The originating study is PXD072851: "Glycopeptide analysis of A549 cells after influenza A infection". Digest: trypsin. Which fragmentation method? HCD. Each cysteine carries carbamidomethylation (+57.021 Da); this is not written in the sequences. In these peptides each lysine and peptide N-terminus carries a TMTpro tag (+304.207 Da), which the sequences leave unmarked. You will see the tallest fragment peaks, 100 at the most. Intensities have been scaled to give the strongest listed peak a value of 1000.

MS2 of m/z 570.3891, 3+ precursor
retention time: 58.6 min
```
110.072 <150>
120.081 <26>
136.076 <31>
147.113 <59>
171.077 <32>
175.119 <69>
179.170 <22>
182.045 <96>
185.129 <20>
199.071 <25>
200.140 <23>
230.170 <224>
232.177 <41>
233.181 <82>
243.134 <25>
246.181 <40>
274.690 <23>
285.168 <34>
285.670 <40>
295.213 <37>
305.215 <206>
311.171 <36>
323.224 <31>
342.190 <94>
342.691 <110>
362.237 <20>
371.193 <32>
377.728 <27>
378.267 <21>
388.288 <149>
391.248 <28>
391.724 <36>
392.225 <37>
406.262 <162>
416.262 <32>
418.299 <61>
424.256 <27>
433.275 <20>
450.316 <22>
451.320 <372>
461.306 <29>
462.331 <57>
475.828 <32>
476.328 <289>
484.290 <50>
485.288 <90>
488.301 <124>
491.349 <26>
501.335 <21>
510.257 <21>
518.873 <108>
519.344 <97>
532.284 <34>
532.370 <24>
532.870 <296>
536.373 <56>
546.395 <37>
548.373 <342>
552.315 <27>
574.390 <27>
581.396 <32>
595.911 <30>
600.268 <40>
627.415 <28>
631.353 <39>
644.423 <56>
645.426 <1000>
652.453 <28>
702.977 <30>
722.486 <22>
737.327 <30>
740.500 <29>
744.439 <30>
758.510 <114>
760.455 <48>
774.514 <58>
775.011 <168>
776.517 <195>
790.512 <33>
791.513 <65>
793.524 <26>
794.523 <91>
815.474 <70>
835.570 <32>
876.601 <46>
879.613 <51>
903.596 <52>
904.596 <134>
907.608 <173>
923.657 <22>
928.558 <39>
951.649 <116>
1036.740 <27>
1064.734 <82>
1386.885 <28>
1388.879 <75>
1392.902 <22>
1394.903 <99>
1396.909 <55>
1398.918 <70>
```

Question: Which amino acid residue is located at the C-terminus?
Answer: Lysine, symbol K.

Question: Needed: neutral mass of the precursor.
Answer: 1708.145 Da, i.e. (m/z − 1.00728) × 3.

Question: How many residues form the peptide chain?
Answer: It contains 7 residues.

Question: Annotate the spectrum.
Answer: 274.690 (y(2)++), 305.215 (intact tag), 378.267 (a(1)+), 406.262 (b(1)+), 451.320 (y(1)+), 476.328 (b(3)++), 491.349 (a(2)+), 501.335 (b(2)-H2O+), 519.344 (b(2)+), 532.870 (b(4)++), 548.373 (y(2)+), 581.396 (b(5)++), 595.911 (y(5)++), 627.415 (y(3)-H2O+), 645.426 (y(3)+), 652.453 (y(6)++), 740.500 (y(4)-H2O+), 758.510 (y(4)+), 923.657 (a(3)+), 951.649 (b(3)+), 1036.740 (a(4)+), 1064.734 (b(4)+)

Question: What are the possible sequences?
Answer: TLKLPPK
Probability: 0.99
Likely interfering peptide: AGHNVIALVGGATAR/3 at m/z 571.00, with 175.119 (y(1)+), 433.275 (b(2)+), 532.284 (y(6)+), 631.353 (y(7)+), 744.439 (y(8)+), 815.474 (y(9)+), 928.558 (y(10)+)